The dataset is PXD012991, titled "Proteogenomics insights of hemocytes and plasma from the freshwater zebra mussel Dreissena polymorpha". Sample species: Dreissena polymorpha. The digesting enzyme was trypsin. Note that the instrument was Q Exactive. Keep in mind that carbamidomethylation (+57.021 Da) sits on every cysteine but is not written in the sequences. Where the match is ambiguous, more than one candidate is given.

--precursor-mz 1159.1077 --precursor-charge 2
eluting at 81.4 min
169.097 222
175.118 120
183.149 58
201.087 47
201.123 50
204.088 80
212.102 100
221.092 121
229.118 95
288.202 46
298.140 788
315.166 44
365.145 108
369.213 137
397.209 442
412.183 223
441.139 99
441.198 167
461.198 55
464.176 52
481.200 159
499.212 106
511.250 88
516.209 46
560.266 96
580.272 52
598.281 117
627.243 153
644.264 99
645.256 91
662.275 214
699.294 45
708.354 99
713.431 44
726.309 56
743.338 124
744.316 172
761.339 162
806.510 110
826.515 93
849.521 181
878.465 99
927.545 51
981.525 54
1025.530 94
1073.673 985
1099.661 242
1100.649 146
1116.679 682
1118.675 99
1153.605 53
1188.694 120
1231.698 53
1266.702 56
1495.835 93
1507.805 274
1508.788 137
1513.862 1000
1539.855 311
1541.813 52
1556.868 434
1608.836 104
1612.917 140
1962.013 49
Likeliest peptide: YSNPAEVPIDDPGIGLFKITK[Carbamyl]
Conf.: 0.20
Lower-ranked matches: YSNPAEVPIDDPGIGLFK[Carbamyl]ITK (0.15); other (0.65)
The fragments leave the site open.
Interpreted peaks (top candidate): y7 = 849.521; y10 = 1116.679; y11 = 1231.698; y14 = 1556.868; b3 = 365.145; b6 = 662.275; b7 = 761.339; y10-NH3 = 1099.661; y14-NH3 = 1539.855; y19-NH3++ = 1025.530; b5-NH3 = 516.209; b6-H2O = 644.264; b6-NH3 = 645.256; b7-H2O = 743.338; b7-NH3 = 744.316; PAE internal = 298.140; PAEV internal = 397.209; NPAE internal = 412.183; PIDD internal = 441.198